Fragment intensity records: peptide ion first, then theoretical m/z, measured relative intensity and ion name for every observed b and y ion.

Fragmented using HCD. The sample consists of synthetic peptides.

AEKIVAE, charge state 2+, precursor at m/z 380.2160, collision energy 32
148.0604 <100> = y(1)
201.0870 <25> = b(2)
219.0975 <40> = y(2)
318.1660 <5> = y(3)
329.1819 <18> = b(3)
431.2500 <2> = y(4)
442.2660 <39> = b(4)
541.3344 <23> = b(5)
559.3450 <21> = y(5)
612.3715 <6> = b(6)
688.3876 <5> = y(6)

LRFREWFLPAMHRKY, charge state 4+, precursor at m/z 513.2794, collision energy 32
182.0812 <30> = y(1)
270.1924 <2> = b(2)
287.1846 <5> = b(4)^2+
302.1717 <33> = y(4)^2+
310.1761 <7> = y(2)
351.7059 <8> = b(5)^2+
367.6920 <14> = y(5)^2+
383.5503 <2> = b(8)^3+
403.2105 <2> = y(6)^2+
444.7456 <5> = b(6)^2+
451.7369 <26> = y(7)^2+
466.2773 <20> = y(3)
508.2789 <7> = y(8)^2+
518.2798 <68> = b(7)^2+
574.8218 <100> = b(8)^2+
580.9804 <5> = b(13)^3+
581.8131 <4> = y(9)^2+
594.3083 <5> = y(13)^3+
603.3362 <62> = y(4)
623.3482 <10> = b(9)^2+
623.6788 <16> = b(14)^3+
658.8668 <72> = b(10)^2+
674.8528 <2> = y(10)^2+
724.3870 <16> = b(11)^2+
734.3766 <22> = y(5)
739.3741 <3> = y(11)^2+
805.4138 <10> = y(6)
902.4665 <10> = y(7)

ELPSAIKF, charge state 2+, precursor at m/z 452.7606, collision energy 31
166.0863 <35> = y(1)
243.1339 <13> = b(2)
294.1812 <55> = y(2)
331.6972 <100> = y(6)^2+
407.2653 <11> = y(3)
478.3024 <15> = y(4)
565.3344 <48> = y(5)
662.3872 <63> = y(6)

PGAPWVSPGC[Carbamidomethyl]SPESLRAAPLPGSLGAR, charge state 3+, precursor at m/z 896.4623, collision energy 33
155.0815 <19> = b(2)
175.1190 <10> = y(1)
226.1186 <20> = b(3)
303.1775 <2> = y(3)
323.1714 <9> = b(4)
509.2507 <11> = b(5)
608.3191 <9> = b(6)
657.3679 <7> = y(7)
683.4017 <10> = y(14)^2+
695.3511 <3> = b(7)
796.4493 <9> = y(16)^2+
839.9654 <5> = y(17)^2+
867.5047 <9> = y(9)
919.9807 <3> = y(18)^2+
938.5418 <4> = y(10)
948.4915 <11> = y(19)^2+
997.0178 <92> = y(20)^2+
1009.5789 <5> = y(11)
1040.5338 <100> = y(21)^2+
1090.0680 <43> = y(22)^2+
1183.1077 <13> = y(23)^2+
1231.6340 <19> = y(24)^2+
1267.1526 <1> = y(25)^2+
1295.6633 <3> = y(26)^2+

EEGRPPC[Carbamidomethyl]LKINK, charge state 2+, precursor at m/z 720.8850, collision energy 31
147.1128 <33> = y(1)
261.1557 <100> = y(2)
374.2398 <48> = y(3)
472.2150 <50> = b(4)
502.3347 <10> = y(4)
591.8424 <47> = y(10)^2+
647.8323 <66> = b(11)^2+
826.3512 <20> = b(7)
939.4353 <36> = b(8)
969.5550 <39> = y(8)
1067.5303 <96> = b(9)
1180.6143 <55> = b(10)
1294.6572 <12> = b(11)

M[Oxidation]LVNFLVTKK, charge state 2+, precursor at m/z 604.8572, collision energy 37
147.1128 <35> = y(1)
261.1267 <99> = b(2)
275.2078 <43> = y(2)
360.1952 <81> = b(3)
376.2554 <100> = y(3)
474.7975 <3> = y(8)^2+
475.3239 <52> = y(4)
588.4079 <35> = y(5)
621.3065 <11> = b(5)
735.4763 <39> = y(6)
849.5193 <92> = y(7)
948.5877 <90> = y(8)
1061.6718 <13> = y(9)

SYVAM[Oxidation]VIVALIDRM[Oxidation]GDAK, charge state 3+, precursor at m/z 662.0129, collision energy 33
147.1128 <15> = y(1)
218.1499 <38> = y(2)
251.1026 <100> = b(2)
350.1711 <21> = b(3)
390.1983 <2> = y(4)
421.2082 <6> = b(4)
553.2872 <8> = y(10)^2+
602.8214 <8> = y(11)^2+
659.3634 <17> = y(12)^2+
693.3348 <8> = y(6)
708.8976 <12> = y(13)^2+
782.4153 <6> = y(14)^2+
808.3618 <8> = y(7)
817.9338 <12> = y(15)^2+
867.4681 <6> = y(16)^2+
921.4459 <10> = y(8)
1034.5299 <10> = y(9)
1105.5670 <17> = y(10)
1204.6354 <15> = y(11)
1317.7195 <4> = y(12)

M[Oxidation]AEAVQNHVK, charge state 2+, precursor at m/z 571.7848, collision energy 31
147.1128 <17> = y(1)
219.0798 <98> = b(2)
246.1812 <15> = y(2)
348.1224 <65> = b(3)
362.7086 <2> = y(6)^2+
383.2401 <16> = y(3)
398.2272 <5> = y(7)^2+
419.1595 <32> = b(4)
449.1978 <7> = b(8)^2+
462.7485 <9> = y(8)^2+
497.2831 <25> = y(4)
498.2671 <9> = y(9)^2+
518.2279 <9> = b(5)
625.3416 <56> = y(5)
724.4100 <56> = y(6)
795.4471 <100> = y(7)
897.3883 <7> = b(8)
924.4897 <86> = y(8)
995.5269 <29> = y(9)

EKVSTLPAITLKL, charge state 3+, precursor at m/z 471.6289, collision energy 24
132.1019 <4> = y(1)
258.1448 <1> = b(2)
260.1969 <5> = y(2)
294.2100 <4> = y(5)^2+
329.6921 <2> = b(6)^2+
357.2133 <1> = b(3)
373.2809 <4> = y(3)
378.2549 <100> = y(7)^2+
413.7371 <2> = b(8)^2+
434.7969 <1> = y(8)^2+
474.3286 <15> = y(4)
545.2930 <7> = b(5)
587.4127 <13> = y(5)
658.3770 <13> = b(6)
755.5026 <33> = y(7)
826.4669 <6> = b(8)

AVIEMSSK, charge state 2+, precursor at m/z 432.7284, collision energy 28
147.1128 <2> = y(1)
171.1128 <27> = b(2)
234.1448 <6> = y(2)
284.1969 <2> = b(3)
321.1768 <10> = y(3)
347.6756 <11> = y(6)^2+
397.2098 <2> = y(7)^2+
452.2173 <21> = y(4)
581.2599 <33> = y(5)
694.3440 <100> = y(6)
793.4124 <3> = y(7)

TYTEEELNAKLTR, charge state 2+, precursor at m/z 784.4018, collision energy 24
175.1190 <6> = y(1)
265.1183 <24> = b(2)
276.1666 <11> = y(2)
366.1660 <10> = b(3)
389.2507 <19> = y(3)
495.2086 <5> = b(4)
517.3456 <12> = y(4)
537.3011 <5> = y(9)^2+
588.3828 <10> = y(5)
601.8224 <15> = y(10)^2+
624.2512 <6> = b(5)
652.3463 <100> = y(11)^2+
702.4257 <24> = y(6)
733.8779 <14> = y(12)^2+
815.5098 <29> = y(7)
866.3778 <5> = b(7)
944.5524 <27> = y(8)
1051.4579 <6> = b(9)
1073.5950 <28> = y(9)
1202.6376 <19> = y(10)
1292.6368 <5> = b(11)
1303.6852 <32> = y(11)
1393.6846 <2> = b(12)